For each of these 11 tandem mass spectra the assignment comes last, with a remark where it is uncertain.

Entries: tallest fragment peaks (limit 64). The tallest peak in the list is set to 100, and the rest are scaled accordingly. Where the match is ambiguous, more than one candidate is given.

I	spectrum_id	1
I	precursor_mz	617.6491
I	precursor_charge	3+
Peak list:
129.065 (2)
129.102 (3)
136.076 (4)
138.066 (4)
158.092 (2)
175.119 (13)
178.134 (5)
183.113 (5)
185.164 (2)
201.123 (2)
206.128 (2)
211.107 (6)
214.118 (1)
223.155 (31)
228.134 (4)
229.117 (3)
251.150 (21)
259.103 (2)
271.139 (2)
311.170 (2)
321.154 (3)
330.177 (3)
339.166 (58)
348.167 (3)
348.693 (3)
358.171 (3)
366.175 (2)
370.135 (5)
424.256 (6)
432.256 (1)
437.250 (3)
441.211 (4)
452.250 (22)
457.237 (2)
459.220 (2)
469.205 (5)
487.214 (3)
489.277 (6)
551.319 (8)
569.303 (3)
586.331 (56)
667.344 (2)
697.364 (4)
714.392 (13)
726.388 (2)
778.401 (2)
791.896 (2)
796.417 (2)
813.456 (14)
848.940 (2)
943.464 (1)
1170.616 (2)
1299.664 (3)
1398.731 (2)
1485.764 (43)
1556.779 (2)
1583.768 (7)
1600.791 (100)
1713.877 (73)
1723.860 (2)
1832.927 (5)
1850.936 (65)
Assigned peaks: no ion series assigned
Top candidate: not identified

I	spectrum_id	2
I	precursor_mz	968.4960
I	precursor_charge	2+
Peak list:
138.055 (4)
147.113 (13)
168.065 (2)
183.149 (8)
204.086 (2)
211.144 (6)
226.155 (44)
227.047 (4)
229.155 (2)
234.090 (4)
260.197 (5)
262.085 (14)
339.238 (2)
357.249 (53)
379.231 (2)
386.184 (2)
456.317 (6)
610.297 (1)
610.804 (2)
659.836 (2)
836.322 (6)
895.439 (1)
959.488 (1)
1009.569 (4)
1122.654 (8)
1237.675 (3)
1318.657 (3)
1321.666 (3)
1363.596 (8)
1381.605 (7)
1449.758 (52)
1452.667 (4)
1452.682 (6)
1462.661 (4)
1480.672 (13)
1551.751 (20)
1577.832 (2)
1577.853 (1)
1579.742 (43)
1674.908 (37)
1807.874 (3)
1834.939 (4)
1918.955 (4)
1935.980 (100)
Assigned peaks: 147.113 (y1+), 260.197 (y2+), 357.249 (y3+), 456.317 (y4+), 1237.675 (y11+), 1449.758 (y13+), 1577.853 (y14+), 1674.908 (y15+), 1834.939 (y16+), 262.085 (b2+), 836.322 (b7+), 1381.605 (b12+), 1480.672 (b13+), 1579.742 (b14+), 895.439 (b16++), 339.238 (y3-H2O+), 1363.596 (b12-H2O+), 1462.661 (b13-H2O+), 234.090 (a2+), 1452.682 (a13+), 1551.751 (a14+), 959.488 (prec-H2O++), 1935.980 (prec+), 183.149 (internal LP-CO), 211.144 (internal LP), 226.155 (internal PK), 386.184 (internal C[Carbamidomethyl]PK)
Top candidate: TC[Carbamidomethyl]PKPDDLPFSTVVPLK plus a sodium ion in place of a proton (+21.982 Da), site not determined (fairly confident)

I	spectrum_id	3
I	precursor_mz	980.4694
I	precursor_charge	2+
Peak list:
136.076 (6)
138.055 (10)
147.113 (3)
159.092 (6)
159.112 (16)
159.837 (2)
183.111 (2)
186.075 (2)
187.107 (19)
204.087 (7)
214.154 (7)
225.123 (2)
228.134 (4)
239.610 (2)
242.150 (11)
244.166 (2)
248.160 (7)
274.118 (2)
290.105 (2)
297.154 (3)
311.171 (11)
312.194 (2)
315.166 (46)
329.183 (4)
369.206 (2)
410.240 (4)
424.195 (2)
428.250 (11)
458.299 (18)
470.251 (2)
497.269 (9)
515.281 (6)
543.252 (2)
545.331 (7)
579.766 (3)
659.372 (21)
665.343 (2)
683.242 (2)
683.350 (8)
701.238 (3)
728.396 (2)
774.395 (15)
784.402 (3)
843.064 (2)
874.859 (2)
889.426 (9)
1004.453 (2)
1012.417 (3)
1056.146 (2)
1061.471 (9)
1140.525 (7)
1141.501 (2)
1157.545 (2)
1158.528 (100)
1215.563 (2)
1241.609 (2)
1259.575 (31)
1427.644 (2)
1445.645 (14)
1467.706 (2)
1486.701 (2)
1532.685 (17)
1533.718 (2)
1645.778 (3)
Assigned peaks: 147.113 (y1+), 248.160 (y2+), 458.299 (y4+), 545.331 (y5+), 659.372 (y6+), 774.395 (y7+), 889.426 (y8+), 1004.453 (y9+), 1061.471 (y10+), 1158.528 (y11+), 579.766 (y11++), 1259.575 (y12+), 1445.645 (y13+), 1532.685 (y14+), 1645.778 (y15+), 187.107 (b2+), 315.166 (b3+), 428.250 (b4+), 515.281 (b5+), 1140.525 (y11-H2O+), 1141.501 (y11-NH3+), 1427.644 (y13-H2O+), 297.154 (b3-H2O+), 410.240 (b4-H2O+), 497.269 (b5-H2O+), 683.350 (b6-H2O+), 784.402 (b7-H2O+), 159.112 (a2+), 214.154 (internal QL-CO), 228.134 (internal VQ), 242.150 (internal QL), 274.118 (internal SW), 311.171 (internal QLS-H2O), 312.194 (internal PIT), 329.183 (internal QLS), 159.092 (immonium W)
Top candidate: SVQLSWTPGDDN[Deamidated]NSPITK (fairly confident)
Order not fixed by the main ion series: S1-V2, P15-I16

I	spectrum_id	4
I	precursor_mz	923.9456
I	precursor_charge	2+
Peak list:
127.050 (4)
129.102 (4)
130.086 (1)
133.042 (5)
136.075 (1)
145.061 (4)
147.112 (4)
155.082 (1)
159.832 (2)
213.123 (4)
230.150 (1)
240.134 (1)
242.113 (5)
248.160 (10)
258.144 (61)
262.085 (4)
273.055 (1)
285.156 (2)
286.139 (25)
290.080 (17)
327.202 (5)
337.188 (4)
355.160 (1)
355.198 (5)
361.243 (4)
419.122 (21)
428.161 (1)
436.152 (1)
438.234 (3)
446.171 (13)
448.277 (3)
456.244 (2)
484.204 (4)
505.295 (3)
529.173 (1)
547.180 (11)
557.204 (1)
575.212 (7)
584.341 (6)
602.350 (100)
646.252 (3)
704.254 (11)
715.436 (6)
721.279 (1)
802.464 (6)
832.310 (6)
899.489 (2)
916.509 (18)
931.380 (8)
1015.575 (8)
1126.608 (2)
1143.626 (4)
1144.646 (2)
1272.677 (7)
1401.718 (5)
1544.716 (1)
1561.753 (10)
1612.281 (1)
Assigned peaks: 147.112 (y1+), 248.160 (y2+), 361.243 (y3+), 448.277 (y4+), 505.295 (y5+), 602.350 (y6+), 715.436 (y7+), 802.464 (y8+), 916.509 (y9+), 1015.575 (y10+), 1143.626 (y11+), 1272.677 (y12+), 1401.718 (y13+), 1561.753 (y14+), 286.139 (b2+), 446.171 (b3+), 575.212 (b4+), 704.254 (b5+), 832.310 (b6+), 931.380 (b7+), 129.102 (y1-H2O+), 130.086 (y1-NH3+), 230.150 (y2-H2O+), 584.341 (y6-H2O+), 899.489 (y9-NH3+), 1126.608 (y11-NH3+), 1544.716 (y14-NH3+), 428.161 (b3-H2O+), 557.204 (b4-H2O+), 145.061 (a1+), 258.144 (a2+), 155.082 (internal PG), 242.113 (internal PGS), 262.085 (internal C[Carbamidomethyl]E-CO), 290.080 (internal C[Carbamidomethyl]E), 355.198 (internal SLPG), 419.122 (internal C[Carbamidomethyl]EE), 456.244 (internal PGSIT), 547.180 (internal C[Carbamidomethyl]EEQ), 133.042 (immonium C(cam))
Top candidate: [Carbamidomethyl]-DIC[Carbamidomethyl]EEQVNSLPGSITK (tentative); or D[Carbamidomethyl]IC[Carbamidomethyl]EEQVNSLPGSITK (doubtful)

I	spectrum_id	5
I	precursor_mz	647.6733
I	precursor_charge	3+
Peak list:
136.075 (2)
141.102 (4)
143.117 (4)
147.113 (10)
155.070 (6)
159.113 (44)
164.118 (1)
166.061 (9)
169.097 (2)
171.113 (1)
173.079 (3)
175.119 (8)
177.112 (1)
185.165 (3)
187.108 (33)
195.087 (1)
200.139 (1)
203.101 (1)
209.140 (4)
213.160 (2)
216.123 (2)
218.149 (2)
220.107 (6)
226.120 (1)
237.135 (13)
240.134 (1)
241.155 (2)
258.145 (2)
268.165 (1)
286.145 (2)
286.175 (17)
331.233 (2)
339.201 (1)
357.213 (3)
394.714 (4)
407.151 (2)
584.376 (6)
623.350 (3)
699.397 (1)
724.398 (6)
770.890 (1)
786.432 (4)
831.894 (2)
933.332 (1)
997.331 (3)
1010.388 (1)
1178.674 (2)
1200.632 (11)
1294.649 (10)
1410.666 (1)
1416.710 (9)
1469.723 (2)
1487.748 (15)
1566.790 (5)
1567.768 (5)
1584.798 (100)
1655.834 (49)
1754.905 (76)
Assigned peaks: 175.119 (y1+), 623.350 (y5+), 724.398 (y6+), 1416.710 (y13+), 1487.748 (y14+), 1584.798 (y15+), 1655.834 (y16+), 1754.905 (y17+), 187.108 (b2+), 286.175 (b3+), 357.213 (b4+), 1469.723 (y14-H2O+), 1566.790 (y15-H2O+), 1567.768 (y15-NH3+), 169.097 (b2-H2O+), 268.165 (b3-H2O+), 339.201 (b4-H2O+), 159.113 (a2+), 143.117 (internal VA-CO), 171.113 (internal VA), 240.134 (internal APA), 407.151 (internal PATD[Cation:Na])
Top candidate: SVVAPATDGGLNLTSTFLR with a sodium ion in place of a proton (+21.982 Da) (unlocalised) (fairly confident)

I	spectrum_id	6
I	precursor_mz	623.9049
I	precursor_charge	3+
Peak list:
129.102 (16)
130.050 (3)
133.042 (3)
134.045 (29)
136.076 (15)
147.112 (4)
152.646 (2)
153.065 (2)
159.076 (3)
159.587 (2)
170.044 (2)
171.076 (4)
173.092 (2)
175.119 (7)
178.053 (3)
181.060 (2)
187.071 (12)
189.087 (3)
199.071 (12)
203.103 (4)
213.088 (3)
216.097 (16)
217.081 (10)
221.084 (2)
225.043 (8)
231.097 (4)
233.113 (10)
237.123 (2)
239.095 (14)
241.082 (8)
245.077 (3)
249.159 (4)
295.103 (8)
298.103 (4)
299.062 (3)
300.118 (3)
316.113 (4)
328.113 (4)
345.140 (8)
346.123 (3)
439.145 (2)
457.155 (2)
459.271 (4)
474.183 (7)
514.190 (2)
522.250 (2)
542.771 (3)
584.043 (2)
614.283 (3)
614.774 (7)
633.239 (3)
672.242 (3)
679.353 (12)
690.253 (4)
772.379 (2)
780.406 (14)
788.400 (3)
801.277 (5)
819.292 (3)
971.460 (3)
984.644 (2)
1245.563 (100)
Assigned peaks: 134.045 (y1+), 233.113 (y2+), 216.097 (b2+), 345.140 (b3+), 474.183 (b4+), 690.253 (b6+), 819.292 (b7+), 199.071 (b2-NH3+), 328.113 (b3-NH3+), 457.155 (b4-NH3+), 672.242 (b6-H2O+), 298.103 (internal EEG-H2O), 316.113 (internal EEG), 346.123 (internal EES)
Top candidate: SQEESEEGEEDATSEVD (fairly confident)
Specificity: one end was not made by the enzyme
Order not fixed by the main ion series: S1-Q2, S5-E6, G8-E15

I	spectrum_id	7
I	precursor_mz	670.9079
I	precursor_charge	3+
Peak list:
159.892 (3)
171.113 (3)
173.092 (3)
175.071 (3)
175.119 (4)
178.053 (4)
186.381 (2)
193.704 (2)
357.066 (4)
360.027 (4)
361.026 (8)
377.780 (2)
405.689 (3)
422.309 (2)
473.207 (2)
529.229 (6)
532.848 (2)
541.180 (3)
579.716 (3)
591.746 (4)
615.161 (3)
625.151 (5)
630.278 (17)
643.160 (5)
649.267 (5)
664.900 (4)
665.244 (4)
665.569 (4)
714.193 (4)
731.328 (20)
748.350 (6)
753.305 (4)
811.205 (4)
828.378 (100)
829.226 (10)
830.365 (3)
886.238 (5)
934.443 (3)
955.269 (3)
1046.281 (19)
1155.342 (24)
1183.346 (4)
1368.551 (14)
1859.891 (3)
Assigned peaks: 175.119 (y1+), 529.229 (y4+), 630.278 (y5+), 731.328 (y6+), 828.378 (y7+), 591.746 (y10++), 649.267 (y11++), 1368.551 (y12+), 753.305 (y13++), 643.160 (b5+), 714.193 (b6+), 829.226 (b7+), 886.238 (b8+), 1046.281 (b9+), 1183.346 (b10+), 405.689 (y7-H2O++), 625.151 (b5-H2O+), 811.205 (b7-H2O+), 615.161 (a5+), 1155.342 (a10+), 664.900 (prec-H2O+++), 665.244 (prec-NH3+++)
Top candidate: C[Pyro-carbamidomethyl]DC[Carbamidomethyl]SHADGC[Carbamidomethyl]HPTTGHC[Carbamidomethyl]R (leaning)

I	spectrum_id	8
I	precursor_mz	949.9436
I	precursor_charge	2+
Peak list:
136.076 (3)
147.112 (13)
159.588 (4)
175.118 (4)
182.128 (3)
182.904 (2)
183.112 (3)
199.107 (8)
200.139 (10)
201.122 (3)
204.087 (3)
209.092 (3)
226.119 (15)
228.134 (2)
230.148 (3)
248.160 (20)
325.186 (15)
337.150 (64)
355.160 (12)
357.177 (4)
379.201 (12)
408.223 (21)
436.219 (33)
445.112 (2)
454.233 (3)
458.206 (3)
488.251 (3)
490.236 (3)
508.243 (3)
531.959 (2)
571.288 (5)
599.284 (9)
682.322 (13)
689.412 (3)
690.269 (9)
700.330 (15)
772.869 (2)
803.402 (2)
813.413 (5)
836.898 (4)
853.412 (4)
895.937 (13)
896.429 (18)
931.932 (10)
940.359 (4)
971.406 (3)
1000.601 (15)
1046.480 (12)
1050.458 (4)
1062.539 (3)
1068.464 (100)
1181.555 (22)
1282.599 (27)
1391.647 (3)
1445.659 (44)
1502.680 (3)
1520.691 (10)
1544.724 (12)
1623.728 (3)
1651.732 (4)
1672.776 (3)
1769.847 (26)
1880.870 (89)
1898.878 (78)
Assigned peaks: 147.112 (y1+), 248.160 (y2+), 379.201 (y3+), 508.243 (y4+), 971.406 (y8+), 1068.464 (y9+), 1181.555 (y10+), 1282.599 (y11+), 1445.659 (y12+), 1544.724 (y13+), 772.869 (y13++), 1672.776 (y14+), 836.898 (y14++), 1769.847 (y15+), 355.160 (b3+), 454.233 (b4+), 1391.647 (b12+), 1520.691 (b13+), 1651.732 (b14+), 230.148 (y2-H2O+), 490.236 (y4-H2O+), 1050.458 (y9-H2O+), 209.092 (b2-H2O+), 337.150 (b3-H2O+), 436.219 (b4-H2O+), 599.284 (b5-H2O+), 700.330 (b6-H2O+), 813.413 (b7-H2O+), 1502.680 (b13-H2O+), 199.107 (a2+), 1623.728 (a14+), 1898.878 (prec+), 200.139 (internal QV-CO), 226.119 (internal PQ), 228.134 (internal QV), 325.186 (internal PQV), 488.251 (internal PQVY), 690.269 (internal PPSQE[Cation:Na]E), 136.076 (immonium Y)
Top candidate: EPQVYTLPPSQEEMTK with a sodium ion in place of a proton (+21.982 Da) (unlocalised) (fairly confident)

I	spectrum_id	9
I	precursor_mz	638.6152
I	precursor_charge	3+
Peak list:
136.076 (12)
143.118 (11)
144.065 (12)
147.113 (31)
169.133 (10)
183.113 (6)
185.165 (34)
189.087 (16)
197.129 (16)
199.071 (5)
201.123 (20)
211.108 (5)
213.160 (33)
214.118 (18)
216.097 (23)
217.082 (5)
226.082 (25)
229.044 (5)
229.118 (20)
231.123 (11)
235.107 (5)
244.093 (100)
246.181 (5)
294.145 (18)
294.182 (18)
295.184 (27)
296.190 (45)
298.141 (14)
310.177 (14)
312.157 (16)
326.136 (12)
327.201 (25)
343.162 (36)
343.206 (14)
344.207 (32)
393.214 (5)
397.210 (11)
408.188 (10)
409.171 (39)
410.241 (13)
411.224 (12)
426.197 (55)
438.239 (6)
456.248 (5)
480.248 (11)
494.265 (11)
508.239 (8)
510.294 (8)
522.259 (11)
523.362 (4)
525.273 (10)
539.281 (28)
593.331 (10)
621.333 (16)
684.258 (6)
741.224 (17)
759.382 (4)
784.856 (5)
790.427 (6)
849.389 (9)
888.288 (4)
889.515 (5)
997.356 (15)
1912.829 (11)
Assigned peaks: 147.113 (y1+), 246.181 (y2+), 790.427 (y7+), 889.515 (y8+), 784.856 (y13++), 849.389 (y14++), 217.082 (b2+), 741.224 (b6+), 888.288 (b7+), 684.258 (b11++), 199.071 (b2-H2O+), 189.087 (a2+)
Top candidate: DTEEEDFHVDQVTTVK + a sodium ion in place of a proton (+21.982 Da) (site open) (tentative)

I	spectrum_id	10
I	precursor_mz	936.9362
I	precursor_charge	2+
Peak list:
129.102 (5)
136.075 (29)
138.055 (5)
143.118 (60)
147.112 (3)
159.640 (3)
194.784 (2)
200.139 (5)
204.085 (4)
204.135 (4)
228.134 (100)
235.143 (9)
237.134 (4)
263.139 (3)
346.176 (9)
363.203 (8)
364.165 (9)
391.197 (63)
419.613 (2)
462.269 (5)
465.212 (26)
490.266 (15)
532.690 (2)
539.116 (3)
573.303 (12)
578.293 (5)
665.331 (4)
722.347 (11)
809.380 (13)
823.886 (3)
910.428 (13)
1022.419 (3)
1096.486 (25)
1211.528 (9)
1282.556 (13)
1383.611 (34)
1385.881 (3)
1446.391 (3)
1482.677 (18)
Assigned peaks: 147.112 (y1+), 204.135 (y2+), 364.165 (y3+), 465.212 (y4+), 578.293 (y5+), 665.331 (y6+), 722.347 (y7+), 809.380 (y8+), 910.428 (y9+), 1096.486 (y11+), 1211.528 (y12+), 1282.556 (y13+), 1383.611 (y14+), 1482.677 (y15+), 228.134 (b2+), 391.197 (b3+), 490.266 (b4+), 129.102 (y1-H2O+), 573.303 (b5-H2O+), 143.118 (a1+), 200.139 (a2+), 363.203 (a3+), 462.269 (a4+), 235.143 (internal YV-CO), 263.139 (internal YV), 136.075 (immonium Y)
Top candidate: [Carbamidomethyl]-LGYVTADGETSGSITC[Carbamidomethyl]GK (leaning)

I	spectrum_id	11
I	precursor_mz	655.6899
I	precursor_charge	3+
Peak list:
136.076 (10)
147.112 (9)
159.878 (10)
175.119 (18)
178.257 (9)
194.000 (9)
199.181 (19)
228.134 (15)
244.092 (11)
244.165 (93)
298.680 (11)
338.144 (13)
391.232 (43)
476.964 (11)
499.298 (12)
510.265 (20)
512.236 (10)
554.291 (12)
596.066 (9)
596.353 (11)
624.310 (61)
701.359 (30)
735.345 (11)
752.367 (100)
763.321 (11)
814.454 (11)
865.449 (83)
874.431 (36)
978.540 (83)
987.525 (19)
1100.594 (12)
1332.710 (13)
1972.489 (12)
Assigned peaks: 175.119 (y1+), 510.265 (y4+), 624.310 (y5+), 752.367 (y6+), 865.449 (y7+), 978.540 (y8+), 874.431 (b8+), 987.525 (b9+), 1100.594 (b10+), 735.345 (y6-NH3+)
Top candidate: KLFN[Deamidated]GQQGIIIQNFSTR (leaning); or KLFNGQQ[Deamidated]GIIIQNFSTR (doubtful)

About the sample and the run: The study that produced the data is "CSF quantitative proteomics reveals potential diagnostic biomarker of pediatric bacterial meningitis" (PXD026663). The sample material stems from Homo sapiens. Protease for the digest: trypsin. Spectrometer: Q Exactive. Charge deconvolution was applied to those fragments whose charge was readable.